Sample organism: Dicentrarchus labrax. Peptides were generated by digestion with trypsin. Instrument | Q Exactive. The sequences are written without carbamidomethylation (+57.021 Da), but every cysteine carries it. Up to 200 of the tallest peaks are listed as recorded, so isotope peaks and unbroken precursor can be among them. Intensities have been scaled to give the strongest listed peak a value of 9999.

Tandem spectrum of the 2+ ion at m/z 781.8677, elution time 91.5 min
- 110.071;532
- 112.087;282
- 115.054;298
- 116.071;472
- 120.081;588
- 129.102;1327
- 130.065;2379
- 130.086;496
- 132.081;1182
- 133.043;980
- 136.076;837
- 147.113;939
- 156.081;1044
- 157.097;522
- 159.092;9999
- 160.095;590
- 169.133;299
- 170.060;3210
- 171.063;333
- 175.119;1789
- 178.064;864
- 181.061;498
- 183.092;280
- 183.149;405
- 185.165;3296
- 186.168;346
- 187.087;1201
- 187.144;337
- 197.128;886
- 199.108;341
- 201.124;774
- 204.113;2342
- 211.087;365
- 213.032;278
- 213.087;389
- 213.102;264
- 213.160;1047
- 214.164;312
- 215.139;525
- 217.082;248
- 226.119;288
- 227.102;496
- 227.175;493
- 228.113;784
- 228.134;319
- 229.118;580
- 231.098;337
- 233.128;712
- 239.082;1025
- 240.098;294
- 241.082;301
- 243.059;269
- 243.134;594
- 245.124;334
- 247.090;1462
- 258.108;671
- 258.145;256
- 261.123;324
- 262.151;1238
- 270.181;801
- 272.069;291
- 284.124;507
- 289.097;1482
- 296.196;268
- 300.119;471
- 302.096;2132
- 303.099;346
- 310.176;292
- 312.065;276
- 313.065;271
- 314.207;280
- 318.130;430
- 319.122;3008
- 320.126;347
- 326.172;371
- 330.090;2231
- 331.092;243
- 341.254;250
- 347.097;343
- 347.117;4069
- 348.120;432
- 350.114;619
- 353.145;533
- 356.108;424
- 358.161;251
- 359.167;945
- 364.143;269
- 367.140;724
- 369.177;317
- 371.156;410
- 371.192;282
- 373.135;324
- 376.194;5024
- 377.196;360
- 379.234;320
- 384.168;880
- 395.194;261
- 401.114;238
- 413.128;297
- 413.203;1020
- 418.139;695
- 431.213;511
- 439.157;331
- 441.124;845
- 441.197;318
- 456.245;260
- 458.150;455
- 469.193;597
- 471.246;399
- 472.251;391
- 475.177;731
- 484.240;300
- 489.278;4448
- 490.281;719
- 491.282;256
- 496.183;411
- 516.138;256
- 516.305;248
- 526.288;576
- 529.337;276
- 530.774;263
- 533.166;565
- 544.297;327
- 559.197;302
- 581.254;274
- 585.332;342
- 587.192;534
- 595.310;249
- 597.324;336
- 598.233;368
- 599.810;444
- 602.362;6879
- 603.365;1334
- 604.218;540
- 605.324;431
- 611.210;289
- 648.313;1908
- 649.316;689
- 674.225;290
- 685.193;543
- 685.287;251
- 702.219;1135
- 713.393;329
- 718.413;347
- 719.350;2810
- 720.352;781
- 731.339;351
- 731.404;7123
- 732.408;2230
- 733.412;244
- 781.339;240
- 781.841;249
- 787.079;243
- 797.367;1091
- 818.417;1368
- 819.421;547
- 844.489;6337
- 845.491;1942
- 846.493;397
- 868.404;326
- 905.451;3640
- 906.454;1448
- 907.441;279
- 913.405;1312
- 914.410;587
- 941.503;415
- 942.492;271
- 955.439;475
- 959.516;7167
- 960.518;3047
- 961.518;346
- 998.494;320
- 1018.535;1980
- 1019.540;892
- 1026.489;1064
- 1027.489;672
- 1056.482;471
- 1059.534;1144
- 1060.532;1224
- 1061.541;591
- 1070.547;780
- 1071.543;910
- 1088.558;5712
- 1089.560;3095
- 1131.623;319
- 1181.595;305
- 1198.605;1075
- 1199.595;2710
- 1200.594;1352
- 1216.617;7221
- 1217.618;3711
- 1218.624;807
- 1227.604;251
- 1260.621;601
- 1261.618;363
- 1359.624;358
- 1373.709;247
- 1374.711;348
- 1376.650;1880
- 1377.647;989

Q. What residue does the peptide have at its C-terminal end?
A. Arginine, symbol R.

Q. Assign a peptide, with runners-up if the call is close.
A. WCQEDLELINSR [0.99]

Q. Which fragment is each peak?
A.
112.087  imm. R-NH3
133.043  imm. C(cam)
159.092  imm. W
160.095  imm. W iso1
175.119  y1
201.124  int DL-CO
215.139  int LE-CO
227.175  int LI
228.134  int IN
229.118  int DL
240.098  int QE-H2O
243.134  int LE
245.124  y2-NH3
258.108  int QE
262.151  y2
289.097  int CQ
319.122  a2
320.126  a2 iso1
347.117  b2
348.120  b2 iso1
358.161  int EDL
359.167  y3-NH3
373.135  int QED
376.194  y3
377.196  y3 iso1
418.139  int CQE
458.150  b3-NH3
471.246  int DLEL
475.177  b3
489.278  y4
490.281  y4 iso1
491.282  y4 iso2
533.166  int CQED
585.332  y5-NH3
587.192  b4-NH3
599.810  y10-H2O++
602.362  y5
603.365  y5 iso1
604.218  b4
702.219  b5-NH3
713.393  y6-H2O
731.404  y6
732.408  y6 iso1
733.412  y6 iso2
844.489  y7
845.491  y7 iso1
846.493  y7 iso2
941.503  y8-H2O
942.492  y8-NH3
959.516  y8
960.518  y8 iso1
961.518  y8 iso2
1070.547  y9-H2O
1071.543  y9-H2O iso1
1088.558  y9
1089.560  y9 iso1
1198.605  y10-H2O
1199.595  y10-NH3
1200.594  y10-NH3 iso1
1216.617  y10
1217.618  y10 iso1
1218.624  y10 iso2
1359.624  y11-NH3
1376.650  y11
1377.647  y11 iso1